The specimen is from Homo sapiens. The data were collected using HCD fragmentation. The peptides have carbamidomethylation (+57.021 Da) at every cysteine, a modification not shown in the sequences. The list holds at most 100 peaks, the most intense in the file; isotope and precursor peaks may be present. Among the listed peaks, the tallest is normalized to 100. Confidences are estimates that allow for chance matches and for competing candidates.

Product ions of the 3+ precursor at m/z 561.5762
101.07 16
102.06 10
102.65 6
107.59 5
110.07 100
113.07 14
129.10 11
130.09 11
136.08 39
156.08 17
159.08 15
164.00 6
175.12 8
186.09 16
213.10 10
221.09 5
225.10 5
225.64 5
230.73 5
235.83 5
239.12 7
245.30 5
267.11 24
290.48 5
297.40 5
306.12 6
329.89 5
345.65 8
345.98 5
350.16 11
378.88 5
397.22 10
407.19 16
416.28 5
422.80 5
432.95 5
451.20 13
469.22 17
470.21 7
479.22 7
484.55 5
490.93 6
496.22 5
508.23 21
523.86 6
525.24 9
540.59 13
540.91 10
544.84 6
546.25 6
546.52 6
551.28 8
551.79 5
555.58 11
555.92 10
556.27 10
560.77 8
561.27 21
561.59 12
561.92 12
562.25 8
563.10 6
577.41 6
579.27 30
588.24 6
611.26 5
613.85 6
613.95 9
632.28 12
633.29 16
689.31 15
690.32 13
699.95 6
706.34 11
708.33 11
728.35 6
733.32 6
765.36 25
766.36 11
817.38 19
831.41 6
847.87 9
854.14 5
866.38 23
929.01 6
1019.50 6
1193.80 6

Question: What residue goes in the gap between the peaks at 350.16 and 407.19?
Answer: The distance between the peaks is 57.03, which fits the residue mass of glycine (G), 57.02.

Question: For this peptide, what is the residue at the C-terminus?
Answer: H (histidine).

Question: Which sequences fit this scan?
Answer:
* HETTYGQTGEATGHGH (firm, 99%)

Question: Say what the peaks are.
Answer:
- 156.08: y1+
- 213.10: y2+
- 350.16: y3+
- 407.19: y4+
- 508.23: y5+
- 579.27: y6+
- 866.38: y9+
- 267.11: b2+
- 345.65: y7-H2O++
- 451.20: b4-H2O+
- 479.22: b9-H2O++
- 239.12: a2+
- 159.08: internal TG
- 186.09: internal GQ
- 101.07: immonium Q
- 102.06: immonium E
- 110.07: immonium H
- 136.08: immonium Y